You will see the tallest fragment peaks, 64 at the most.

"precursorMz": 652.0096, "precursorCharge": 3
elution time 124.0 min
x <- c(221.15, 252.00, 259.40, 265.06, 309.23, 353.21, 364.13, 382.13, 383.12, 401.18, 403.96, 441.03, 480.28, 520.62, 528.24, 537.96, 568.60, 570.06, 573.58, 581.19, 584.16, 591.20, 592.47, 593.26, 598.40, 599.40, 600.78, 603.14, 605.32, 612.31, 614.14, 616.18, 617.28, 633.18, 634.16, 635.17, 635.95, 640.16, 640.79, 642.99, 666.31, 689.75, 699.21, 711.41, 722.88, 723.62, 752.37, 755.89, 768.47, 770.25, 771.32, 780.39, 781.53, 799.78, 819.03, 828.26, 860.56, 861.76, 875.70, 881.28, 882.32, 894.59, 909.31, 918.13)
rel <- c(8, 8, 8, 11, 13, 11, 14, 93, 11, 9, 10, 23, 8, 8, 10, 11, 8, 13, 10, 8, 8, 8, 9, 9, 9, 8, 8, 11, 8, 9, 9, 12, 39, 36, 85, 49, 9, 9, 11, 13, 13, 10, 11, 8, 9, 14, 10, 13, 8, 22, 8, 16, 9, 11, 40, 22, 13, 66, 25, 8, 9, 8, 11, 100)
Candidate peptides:
1) DAITGGAIATAIEFINYLT: 60%
Measured neutral mass: 1953.007 Da
Marked peaks: b4 401.18 | b12++ 528.24 | y5-H2O 605.32 | b14++ 666.31 | b8 699.21 | b15++ 722.88 | y6-H2O or b9-H2O 752.37 | y6 or b9 770.25 | b17++ 861.76 | y7-H2O 881.28 | y7-NH3 882.32 | b18++ 918.13

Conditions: Digest: trypsin. Dissociation method: CID. Fragments were measured at unit resolution, so match them within 0.5 m/z.